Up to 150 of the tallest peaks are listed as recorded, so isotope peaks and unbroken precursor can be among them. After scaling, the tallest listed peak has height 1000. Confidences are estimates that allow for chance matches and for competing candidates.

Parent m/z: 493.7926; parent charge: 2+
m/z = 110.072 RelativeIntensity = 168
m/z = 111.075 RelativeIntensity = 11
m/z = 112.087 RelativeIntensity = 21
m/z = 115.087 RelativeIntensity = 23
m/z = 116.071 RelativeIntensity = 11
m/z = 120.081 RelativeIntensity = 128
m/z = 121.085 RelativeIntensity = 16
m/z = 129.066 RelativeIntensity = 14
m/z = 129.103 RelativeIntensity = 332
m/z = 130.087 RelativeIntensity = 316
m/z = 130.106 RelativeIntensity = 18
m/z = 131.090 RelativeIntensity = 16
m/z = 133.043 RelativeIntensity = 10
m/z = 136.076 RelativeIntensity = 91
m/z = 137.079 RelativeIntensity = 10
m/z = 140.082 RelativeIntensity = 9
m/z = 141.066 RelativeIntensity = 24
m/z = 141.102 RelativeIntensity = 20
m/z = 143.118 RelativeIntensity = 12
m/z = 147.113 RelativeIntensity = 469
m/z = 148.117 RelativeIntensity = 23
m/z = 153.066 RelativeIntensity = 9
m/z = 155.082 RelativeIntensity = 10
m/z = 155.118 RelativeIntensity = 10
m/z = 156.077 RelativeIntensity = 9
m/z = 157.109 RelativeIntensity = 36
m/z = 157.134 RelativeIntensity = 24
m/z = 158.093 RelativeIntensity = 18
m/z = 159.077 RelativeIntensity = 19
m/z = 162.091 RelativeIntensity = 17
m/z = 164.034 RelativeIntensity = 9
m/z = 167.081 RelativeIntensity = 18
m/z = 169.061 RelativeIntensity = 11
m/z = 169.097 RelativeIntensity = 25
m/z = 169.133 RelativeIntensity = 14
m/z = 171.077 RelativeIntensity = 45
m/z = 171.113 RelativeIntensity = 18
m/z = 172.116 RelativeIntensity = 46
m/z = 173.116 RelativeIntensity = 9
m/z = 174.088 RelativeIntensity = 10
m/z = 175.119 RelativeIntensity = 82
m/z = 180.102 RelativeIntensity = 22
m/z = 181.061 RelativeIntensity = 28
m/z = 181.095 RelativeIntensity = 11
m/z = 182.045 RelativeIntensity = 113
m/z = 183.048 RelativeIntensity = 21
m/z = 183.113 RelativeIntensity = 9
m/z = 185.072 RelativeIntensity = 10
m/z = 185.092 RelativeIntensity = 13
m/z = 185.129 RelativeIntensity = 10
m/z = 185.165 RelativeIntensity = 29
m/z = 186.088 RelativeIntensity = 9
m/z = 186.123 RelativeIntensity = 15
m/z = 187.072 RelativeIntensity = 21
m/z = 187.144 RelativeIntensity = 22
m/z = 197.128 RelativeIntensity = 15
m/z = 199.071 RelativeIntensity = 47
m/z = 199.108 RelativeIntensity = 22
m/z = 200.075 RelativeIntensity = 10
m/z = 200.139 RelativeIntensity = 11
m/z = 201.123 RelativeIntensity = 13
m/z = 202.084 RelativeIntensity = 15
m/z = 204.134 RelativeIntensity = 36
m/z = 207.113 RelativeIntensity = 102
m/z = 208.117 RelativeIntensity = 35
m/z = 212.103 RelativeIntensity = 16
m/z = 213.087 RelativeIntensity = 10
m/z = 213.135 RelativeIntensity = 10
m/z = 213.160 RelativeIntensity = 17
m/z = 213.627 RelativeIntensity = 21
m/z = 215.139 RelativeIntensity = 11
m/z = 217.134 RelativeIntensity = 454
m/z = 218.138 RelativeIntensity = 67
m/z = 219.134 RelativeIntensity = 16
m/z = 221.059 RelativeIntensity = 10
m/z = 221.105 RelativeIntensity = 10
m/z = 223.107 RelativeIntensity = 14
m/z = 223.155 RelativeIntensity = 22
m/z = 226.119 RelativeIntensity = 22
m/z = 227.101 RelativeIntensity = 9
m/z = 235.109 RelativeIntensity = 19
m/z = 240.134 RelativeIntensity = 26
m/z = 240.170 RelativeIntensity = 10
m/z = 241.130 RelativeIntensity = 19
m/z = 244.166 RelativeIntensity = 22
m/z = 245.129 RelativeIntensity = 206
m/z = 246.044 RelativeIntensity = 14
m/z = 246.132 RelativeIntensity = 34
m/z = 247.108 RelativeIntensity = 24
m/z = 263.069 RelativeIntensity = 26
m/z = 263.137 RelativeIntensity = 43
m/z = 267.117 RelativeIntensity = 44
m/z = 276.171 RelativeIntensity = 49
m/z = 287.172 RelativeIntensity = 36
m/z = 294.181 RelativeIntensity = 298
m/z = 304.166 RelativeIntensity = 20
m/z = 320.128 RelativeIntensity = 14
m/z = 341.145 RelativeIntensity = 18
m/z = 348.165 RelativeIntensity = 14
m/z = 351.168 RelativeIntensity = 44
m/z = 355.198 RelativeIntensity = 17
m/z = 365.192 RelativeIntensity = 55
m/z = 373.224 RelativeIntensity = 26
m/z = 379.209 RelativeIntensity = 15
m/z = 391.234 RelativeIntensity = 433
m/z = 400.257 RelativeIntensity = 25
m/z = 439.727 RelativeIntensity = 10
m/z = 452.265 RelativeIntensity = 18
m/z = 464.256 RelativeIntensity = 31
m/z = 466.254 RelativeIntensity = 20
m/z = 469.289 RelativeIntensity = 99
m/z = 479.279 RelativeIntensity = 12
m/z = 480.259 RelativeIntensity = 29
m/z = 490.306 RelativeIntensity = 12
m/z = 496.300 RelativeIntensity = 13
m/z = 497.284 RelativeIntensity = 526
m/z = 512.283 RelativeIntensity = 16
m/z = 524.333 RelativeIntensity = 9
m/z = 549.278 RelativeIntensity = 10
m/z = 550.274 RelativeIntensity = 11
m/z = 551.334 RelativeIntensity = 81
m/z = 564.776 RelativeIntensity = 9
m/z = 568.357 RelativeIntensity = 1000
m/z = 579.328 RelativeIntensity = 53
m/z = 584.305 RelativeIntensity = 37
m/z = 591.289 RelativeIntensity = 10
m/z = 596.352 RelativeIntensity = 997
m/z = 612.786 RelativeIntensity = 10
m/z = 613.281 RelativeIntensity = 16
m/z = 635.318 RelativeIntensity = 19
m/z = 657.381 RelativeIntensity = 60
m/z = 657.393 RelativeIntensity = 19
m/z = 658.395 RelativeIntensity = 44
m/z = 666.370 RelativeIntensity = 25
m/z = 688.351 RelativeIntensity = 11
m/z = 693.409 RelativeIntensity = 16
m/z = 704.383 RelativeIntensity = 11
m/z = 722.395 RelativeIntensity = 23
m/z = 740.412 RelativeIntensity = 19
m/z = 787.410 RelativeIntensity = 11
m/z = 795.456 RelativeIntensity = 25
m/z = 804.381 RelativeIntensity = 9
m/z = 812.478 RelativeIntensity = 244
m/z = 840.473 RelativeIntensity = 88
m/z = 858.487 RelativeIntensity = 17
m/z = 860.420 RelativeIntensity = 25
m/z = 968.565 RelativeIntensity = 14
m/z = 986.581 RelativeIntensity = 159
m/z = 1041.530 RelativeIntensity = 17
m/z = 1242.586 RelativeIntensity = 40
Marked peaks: imm. R-NH3 112.087, imm. F 120.081, imm. F isotope 121.085, y1-H2O 129.103, y1-NH3 130.087, y1-H2O isotope 130.106, y1-NH3 isotope 131.090, internal AP-CO 141.102, internal AV-CO 143.118, y1 147.113, y1 isotope 148.117, internal AP 169.097, internal VP-CO 169.133, internal AV 171.113, internal VP 197.128, b4++ 213.627, internal PF-CO 217.134, internal PF-CO isotope 218.138, internal APA 240.134, b2-NH3 241.130, internal PF 245.129, internal PF isotope 246.132, y2-H2O 276.171, y2 294.181, y3-H2O 373.224, y3 391.234, a5 469.289, b5-NH3 480.259, y4 490.306, b5 497.284, a6 568.357, b6-NH3 579.328, b6 596.352, y6 658.395, b7 693.409, a8 812.478, b8 840.473, prec 986.581
Peptide: RTAPAVPFK
Confidence in the match: secure
Other contenders: none in contention
Molecular formula: C46H75N13O11; Mass error: -0.3 ppm; Bond coverage: 6 of 8; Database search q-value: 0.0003; Neutral mass: 985.571 Da; Residues the ladder does not order: R1-A3

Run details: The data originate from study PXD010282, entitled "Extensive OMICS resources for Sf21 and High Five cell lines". Organisms in this study: Spodoptera frugiperda and Trichoplusia ni. Sample conditions: strain: Sf21; material: cells; extract: tryptic peptides, high pH reversed-phase prefractionated; method: MaxQuant Andromeda peak list, HCD FTMS. The sample was digested using trypsin. Multiply charged fragments may be listed at their singly charged m/z, since the data were charge-deconvoluted.